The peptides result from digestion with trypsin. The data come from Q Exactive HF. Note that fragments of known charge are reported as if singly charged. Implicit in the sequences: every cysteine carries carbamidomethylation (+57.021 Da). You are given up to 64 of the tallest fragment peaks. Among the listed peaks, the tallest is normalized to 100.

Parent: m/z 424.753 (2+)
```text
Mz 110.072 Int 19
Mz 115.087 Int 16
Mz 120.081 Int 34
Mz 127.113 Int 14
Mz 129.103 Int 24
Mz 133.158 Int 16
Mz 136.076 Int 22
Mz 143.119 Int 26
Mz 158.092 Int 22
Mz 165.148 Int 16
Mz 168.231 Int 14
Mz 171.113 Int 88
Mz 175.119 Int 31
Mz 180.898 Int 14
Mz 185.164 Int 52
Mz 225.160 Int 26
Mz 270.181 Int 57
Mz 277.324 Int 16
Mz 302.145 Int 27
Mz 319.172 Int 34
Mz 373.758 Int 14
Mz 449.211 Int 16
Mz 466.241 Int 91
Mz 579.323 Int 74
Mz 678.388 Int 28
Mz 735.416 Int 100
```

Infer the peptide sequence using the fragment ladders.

The 2+ precursor at m/z 424.753 corresponds to a neutral mass of 847.491 Da.

y ions: C-terminus first, starting mass water plus a proton (19.018):
y1 175.119: +156.101 = R
y3 319.172: +144.053 = possibly G + S
y4 466.241: +147.069 = F
y5 579.323: +113.082 = L/I
y6 678.388: +99.065 = V
y7 735.416: +57.028 = G
The last y ion falls 113.08 short of MH+, which corresponds to L/I

For the b series, read from the N-terminus and start from a proton (1.007):
b2 171.113: +170.106 = possibly A + V, or G + L/I
b3 270.181: +99.068 = V

Putting the steps together: LGVLF[144.053 Da]R. This is not a full sequence. Mass does not tell L from I, so L stands for either.

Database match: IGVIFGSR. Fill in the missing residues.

144.053 Da is GS, whose residues add up to 144.053.
Whole peptide: calculated 847.492 Da, measured 847.491.

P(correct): 0.99
Peak annotations:
* 120.08 = imm(F)
* 143.12 = a2
* 158.09 = y1-NH3
* 171.11 = b2
* 175.12 = y1
* 270.18 = b3
* 302.15 = y3-NH3
* 319.17 = y3
* 449.21 = y4-NH3
* 466.24 = y4
* 579.32 = y5
* 678.39 = y6
* 735.42 = y7